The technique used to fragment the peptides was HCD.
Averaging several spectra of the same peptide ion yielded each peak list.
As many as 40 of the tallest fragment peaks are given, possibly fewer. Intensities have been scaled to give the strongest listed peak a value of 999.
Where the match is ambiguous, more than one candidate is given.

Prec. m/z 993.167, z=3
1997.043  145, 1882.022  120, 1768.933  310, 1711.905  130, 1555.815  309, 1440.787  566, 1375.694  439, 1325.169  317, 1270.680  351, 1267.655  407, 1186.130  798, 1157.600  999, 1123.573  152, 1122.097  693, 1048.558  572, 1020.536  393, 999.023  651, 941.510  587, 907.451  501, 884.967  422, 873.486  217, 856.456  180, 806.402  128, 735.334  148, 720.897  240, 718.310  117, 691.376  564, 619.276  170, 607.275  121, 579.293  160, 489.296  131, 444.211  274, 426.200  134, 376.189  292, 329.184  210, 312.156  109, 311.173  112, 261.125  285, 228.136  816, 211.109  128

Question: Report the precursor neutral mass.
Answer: The m/z less the proton mass (1.00728), all multiplied by 3, is 2976.479 Da.

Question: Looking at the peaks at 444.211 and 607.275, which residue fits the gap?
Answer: The gap comes to 163.064. The residue that fits is tyrosine (Y), residue mass 163.063.

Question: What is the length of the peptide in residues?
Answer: Peptide length = 27 residues.

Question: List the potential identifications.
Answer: {"NLTDYGAFVDLGGVDGLLHITDMAWKR": "99%"}

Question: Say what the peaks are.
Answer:
| m/z | ion |
|---|---|
| 1157.600 | y9 |
| 228.136 | b2 |
| 1186.130 | y22(2+) |
| 1122.097 | y20(2+) |
| 999.023 | y18(2+) |
| 941.510 | y17(2+) |
| 1048.558 | y19(2+) |
| 1440.787 | y12 |
| 691.376 | y5 |
| 907.451 | y7 |
| 1375.694 | y25(2+) |
| 884.967 | y16(2+) |
| 1267.655 | y23(2+) |
| 1020.536 | y8 |
| 1270.680 | y10 |
| 1325.169 | y24(2+) |
| 1768.933 | y16 |
| 1555.815 | y13 |
| 444.211 | b4 |
| 720.897 | y12(2+) |
| 329.184 | b3 |
| 856.456 | y15(2+) |
| 735.334 | b7 |
| 1997.043 | y18 |
| 426.200 | b4-18 |
| 489.296 | y3 |
| 1711.905 | y15 |
| 211.109 | b2-17 |
| 806.402 | y6 |
| 607.275 | b5 |
| 1882.022 | y17 |
| 718.310 | b7-17 |
| 311.173 | b3-18 |
| 312.156 | b3-17 |

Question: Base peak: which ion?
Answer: m/z 1157.600 is y9: the last 9 residues (HITDMAWKR), charge 1+.

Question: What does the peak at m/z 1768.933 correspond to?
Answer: The ion at m/z 1768.933 is y16, corresponding to the last 16 residues (GGVDGLLHITDMAWKR), charge 1+.

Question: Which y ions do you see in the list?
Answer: y3, y5, y6, y7, y8, y9, y10, y12, y13, y15, y16, y17, y18, y19, y20, y22, y23, y24 and y25.

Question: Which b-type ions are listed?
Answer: b2, b3, b4, b5 and b7.